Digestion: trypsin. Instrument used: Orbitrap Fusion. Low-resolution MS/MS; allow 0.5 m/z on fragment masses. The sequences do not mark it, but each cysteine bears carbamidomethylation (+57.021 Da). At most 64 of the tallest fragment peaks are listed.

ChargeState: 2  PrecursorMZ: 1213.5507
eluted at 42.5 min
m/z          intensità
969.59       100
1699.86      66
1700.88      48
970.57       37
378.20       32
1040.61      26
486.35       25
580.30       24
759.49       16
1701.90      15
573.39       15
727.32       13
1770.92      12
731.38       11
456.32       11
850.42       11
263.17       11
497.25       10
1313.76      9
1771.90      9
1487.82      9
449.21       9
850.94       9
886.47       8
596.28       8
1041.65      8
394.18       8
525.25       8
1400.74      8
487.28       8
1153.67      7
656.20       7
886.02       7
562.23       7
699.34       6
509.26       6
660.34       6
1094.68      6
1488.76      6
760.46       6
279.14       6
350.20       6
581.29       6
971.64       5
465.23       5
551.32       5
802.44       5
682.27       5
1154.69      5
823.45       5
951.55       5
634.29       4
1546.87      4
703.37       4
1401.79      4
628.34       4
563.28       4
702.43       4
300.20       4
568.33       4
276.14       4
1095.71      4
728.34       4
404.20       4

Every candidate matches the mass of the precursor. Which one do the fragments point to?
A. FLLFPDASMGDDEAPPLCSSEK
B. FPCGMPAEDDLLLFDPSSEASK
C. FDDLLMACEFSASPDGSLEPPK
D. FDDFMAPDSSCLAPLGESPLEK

D. b and y ions matched to peaks: 2 for A, 0 for B, 7 for C and 21 for D.

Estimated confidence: confident
What each peak is: b2 (263.17), y2 (276.14), a3 (350.20), b3 (378.20), y4 (486.35), y4 13C (487.28), a4 (497.25), b4 (525.25), y5 (573.39), a5 (628.34), b5 (656.20), a6 (699.34), y6 (702.43), b6 (727.32), b6 13C (728.34), y7 (759.49), y7 13C (760.46), y16++ (850.42), y17++ (886.02), y9 (969.59), y9 13C (970.57), y10 (1040.61), y10 13C (1041.65), y11 (1153.67), y11 13C (1154.69), y12 (1313.76), y13 (1400.74), y13 13C (1401.79), y14 (1487.82), y14 13C (1488.76), y16 (1699.86), y16 13C (1700.88), y17 (1770.92), y17 13C (1771.90)